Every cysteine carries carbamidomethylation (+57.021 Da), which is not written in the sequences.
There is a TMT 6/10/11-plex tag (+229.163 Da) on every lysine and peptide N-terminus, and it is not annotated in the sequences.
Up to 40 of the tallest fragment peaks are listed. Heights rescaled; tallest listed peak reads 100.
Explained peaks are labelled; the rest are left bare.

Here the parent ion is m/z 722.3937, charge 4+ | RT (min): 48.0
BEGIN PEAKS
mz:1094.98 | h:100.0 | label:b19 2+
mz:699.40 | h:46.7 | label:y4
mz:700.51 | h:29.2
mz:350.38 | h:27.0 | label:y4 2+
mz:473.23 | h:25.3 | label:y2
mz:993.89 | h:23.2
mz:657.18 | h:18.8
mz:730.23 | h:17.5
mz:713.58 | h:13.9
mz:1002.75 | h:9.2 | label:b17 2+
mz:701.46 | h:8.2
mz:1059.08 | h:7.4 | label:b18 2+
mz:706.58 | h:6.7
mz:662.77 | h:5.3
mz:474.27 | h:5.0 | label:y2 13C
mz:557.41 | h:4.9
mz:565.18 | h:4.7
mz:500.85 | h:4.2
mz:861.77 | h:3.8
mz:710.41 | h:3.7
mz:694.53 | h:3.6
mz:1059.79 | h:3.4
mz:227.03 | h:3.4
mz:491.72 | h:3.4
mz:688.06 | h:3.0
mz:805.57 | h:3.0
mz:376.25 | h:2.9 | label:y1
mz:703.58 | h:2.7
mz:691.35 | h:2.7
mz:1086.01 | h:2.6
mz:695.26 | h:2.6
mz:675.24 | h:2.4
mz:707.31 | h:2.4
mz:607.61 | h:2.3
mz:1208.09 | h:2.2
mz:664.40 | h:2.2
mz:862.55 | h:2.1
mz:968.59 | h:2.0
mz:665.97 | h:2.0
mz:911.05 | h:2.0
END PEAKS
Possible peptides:
1. ADTTTPTTIDPIHEPPSLAPEPK - 90%
Mods: only the fixed ones | Intensity explained: 53% | Backbone bonds with an ion: 5 of 22 | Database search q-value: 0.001 | Protein: Bromodomain-containing protein 4 (Brd4, Q9ESU6) | Position in protein: 293-315 | Taxon: Mus musculus | Residues whose order the peaks leave open: A1-S17, P20-E21

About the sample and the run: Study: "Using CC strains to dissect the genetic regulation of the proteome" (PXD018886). The origin of the sample is Mus musculus. Sample conditions: material: liver; strain: Collaborative Cross inbred strains (mixed); mixed: 10 Collaborative Cross mice of both sexes plus pooled reference channel. Digest: trypsin. Instrument and fragmentation method: Orbitrap Fusion Lumos, CID. The fragment scans are low resolution (about ±0.5 m/z).